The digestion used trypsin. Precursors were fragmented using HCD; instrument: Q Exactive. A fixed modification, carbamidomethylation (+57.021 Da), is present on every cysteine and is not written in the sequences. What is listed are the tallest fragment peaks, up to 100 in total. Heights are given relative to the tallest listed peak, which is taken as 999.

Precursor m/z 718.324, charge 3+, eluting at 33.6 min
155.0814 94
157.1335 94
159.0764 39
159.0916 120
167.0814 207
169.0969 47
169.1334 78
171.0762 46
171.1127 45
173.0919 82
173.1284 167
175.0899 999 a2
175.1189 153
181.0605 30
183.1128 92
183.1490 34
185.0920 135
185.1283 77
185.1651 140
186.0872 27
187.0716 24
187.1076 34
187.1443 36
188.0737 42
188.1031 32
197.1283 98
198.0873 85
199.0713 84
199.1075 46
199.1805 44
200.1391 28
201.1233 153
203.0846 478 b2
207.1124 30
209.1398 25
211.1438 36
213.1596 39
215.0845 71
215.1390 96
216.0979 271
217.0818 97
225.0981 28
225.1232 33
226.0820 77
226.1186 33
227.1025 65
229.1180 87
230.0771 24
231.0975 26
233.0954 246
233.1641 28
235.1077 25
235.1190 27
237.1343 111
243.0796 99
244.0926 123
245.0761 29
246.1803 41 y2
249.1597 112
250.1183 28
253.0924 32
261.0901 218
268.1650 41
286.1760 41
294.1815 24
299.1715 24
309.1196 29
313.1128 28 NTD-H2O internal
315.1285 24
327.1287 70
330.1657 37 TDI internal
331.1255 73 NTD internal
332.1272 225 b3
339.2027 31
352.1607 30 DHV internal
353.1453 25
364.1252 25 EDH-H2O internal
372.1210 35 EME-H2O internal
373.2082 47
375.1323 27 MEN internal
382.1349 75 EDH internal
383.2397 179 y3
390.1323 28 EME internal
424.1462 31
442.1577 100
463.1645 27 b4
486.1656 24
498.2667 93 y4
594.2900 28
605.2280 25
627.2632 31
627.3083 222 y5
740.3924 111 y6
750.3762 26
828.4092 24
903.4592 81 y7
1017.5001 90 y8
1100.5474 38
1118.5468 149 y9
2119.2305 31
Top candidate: AMEMENTDITNYIEDHVK
Assignment confidence: 99%
Modifications: none
Molecular formula: C90H141N23O34S2
Calculated mass: 2151.9453 Da
Share of listed intensity explained: 37%
Backbone bonds with an ion: 11 of 17
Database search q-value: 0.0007
Neutral mass: 2151.950 Da
Order taken from the database: A1-M2, E5-I9, V17-K18